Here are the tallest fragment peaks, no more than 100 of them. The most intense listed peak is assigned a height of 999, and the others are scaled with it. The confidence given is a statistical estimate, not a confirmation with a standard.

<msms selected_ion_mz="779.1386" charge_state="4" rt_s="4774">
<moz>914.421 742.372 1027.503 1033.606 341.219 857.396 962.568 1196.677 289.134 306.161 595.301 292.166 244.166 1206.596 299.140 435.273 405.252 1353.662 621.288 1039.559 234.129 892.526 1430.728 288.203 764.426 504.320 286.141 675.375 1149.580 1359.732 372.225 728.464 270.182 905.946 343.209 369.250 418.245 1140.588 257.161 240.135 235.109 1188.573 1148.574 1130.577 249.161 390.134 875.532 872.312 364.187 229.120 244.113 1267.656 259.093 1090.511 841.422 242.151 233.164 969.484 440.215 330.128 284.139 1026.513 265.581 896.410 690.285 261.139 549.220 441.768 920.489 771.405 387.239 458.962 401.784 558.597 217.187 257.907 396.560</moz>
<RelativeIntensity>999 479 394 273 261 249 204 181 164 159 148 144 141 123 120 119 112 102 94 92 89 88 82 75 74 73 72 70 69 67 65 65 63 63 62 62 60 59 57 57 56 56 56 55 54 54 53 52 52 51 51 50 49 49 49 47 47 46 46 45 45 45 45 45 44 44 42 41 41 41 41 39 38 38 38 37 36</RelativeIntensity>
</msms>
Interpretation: YKIVSGDSENLFKAEEYILGDFC[Carbamidomethyl]FLR [0.99]
Monoisotopic mass: 3112.5216 Da
Source protein: Protocadherin Fat 1 (FAT1, Q14517)
Organism: Homo sapiens
Ion assignments:
914.421: y7
742.372: y5
1027.503: y8
857.396: y6
595.301: y4
292.166: b2
1206.596: b11
435.273: y3
405.252: b3
1353.662: b12
288.203: y2
504.320: b4
286.141: int(LGD)
905.946: b16++
418.245: y3-NH3
1140.588: y9
259.093: int(EE)
841.422: b15++
330.128: int(AEE)
896.410: y7-H2O
387.239: b3-H2O

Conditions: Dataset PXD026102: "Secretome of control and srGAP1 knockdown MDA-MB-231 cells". The sample was sourced from Homo sapiens. The study asks how knockdown of the Rho GTPase-activating protein srGAP1 changes the proteins secreted by MDA-MB-231 breast cancer cells, in relation to metastasis. Conditioned media from control and srGAP1 shRNA knockdown cells were compared by label-free proteomics, with three biological replicates each measured in technical duplicate. Conditions of this sample: strain: MDA-MB-231; material: conditioned medium (secretome); health: breast cancer; time: 48 h conditioning. The protein sample was treated with trypsin for digestion. These spectra were measured on Q Exactive HF.